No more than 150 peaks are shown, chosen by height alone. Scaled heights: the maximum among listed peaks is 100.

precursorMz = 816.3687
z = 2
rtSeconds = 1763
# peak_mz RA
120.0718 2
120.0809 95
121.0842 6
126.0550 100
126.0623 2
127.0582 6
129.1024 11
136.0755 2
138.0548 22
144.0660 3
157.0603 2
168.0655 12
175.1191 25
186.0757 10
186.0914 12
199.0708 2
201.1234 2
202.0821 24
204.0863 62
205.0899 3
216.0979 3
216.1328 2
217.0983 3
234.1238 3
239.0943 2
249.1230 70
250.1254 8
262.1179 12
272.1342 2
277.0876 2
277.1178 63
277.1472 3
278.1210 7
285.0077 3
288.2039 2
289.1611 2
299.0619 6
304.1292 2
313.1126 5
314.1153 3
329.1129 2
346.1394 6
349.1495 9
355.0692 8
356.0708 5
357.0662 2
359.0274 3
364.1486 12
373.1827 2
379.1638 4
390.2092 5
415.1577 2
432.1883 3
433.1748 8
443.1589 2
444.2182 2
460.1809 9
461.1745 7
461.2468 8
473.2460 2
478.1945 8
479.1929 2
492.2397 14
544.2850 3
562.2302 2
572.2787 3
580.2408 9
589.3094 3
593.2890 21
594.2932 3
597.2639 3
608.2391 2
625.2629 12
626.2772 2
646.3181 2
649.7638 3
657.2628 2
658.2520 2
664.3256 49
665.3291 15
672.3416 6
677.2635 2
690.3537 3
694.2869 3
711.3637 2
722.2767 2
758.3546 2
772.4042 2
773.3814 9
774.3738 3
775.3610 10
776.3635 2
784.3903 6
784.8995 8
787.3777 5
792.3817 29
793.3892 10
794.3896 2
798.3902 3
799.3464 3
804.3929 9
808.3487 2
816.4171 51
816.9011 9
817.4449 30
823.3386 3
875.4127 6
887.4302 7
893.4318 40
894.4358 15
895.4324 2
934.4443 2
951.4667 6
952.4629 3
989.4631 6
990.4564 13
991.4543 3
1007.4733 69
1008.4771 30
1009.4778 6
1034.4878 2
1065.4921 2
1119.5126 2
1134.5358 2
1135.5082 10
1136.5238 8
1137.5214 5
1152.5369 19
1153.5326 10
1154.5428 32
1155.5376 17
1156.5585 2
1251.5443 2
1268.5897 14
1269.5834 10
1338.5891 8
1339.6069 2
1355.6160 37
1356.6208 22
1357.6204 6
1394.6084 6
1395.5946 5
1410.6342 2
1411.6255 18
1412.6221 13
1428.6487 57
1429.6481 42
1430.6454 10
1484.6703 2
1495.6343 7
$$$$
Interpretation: FESNFNTQATNR with O-linked sugar of composition HexNAc1 (+203.079 Da) (unlocalised) - probable
Assignments: 120.0809 is imm F, 121.0842 is imm F iso1, 138.0548 is oxonium HexNAc fragment, 144.0660 is oxonium HexNAc fragment, 168.0655 is oxonium HexNAc-2H2O, 175.1191 is y1, 186.0757 is oxonium HexNAc-H2O, 202.0821 is int SN, 204.0863 is oxonium HexNAc, 205.0899 is oxonium HexNAc iso1, 216.0979 is int NT, 234.1238 is int NF-CO, 249.1230 is a2, 250.1254 is a2 iso1, 262.1179 is int NF, 277.1178 is b2, 278.1210 is b2 iso1, 346.1394 is b3-H2O, 349.1495 is int SNF, 364.1486 is b3, 390.2092 is y3, 444.2182 is y4-NH3, 460.1809 is b4-H2O, 461.1745 is b4-NH3, 461.2468 is y4, 478.1945 is b4, 572.2787 is y5-NH3, 589.3094 is y5, 597.2639 is a5, 608.2391 is b5-NH3, 625.2629 is b5, 672.3416 is y6-H2O, 690.3537 is y6, 722.2767 is b6-NH3, 787.3777 is y7-NH3, 804.3929 is y7, 951.4667 is y8, 952.4629 is y8 iso1, 1065.4921 is y9, 1134.5358 is y10-H2O, 1135.5082 is y10-NH3, 1152.5369 is y10, 1153.5326 is y10 iso1, 1428.6487 is Y0, 1429.6481 is Y0 iso1, 1430.6454 is Y0 iso2

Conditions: The specimen is from Moorella thermoacetica ATCC 39073. The study asks how sporulation temperature affects the structure and protein composition of Moorella thermoacetica spores. Spores were produced at the optimal (55 °C) or low-limit (45 °C) temperature, and total spore protein extracts were compared by label-free shotgun proteomics on three biological replicates per temperature. Experimental condition: strain: ATCC 39073; material: spores; treatment: sporulation at 55 °C; medium: meat liver agar; extract: total spore protein extract. Protein digestion was performed with trypsin. Run on Exactive Plus, fragmented with HCD.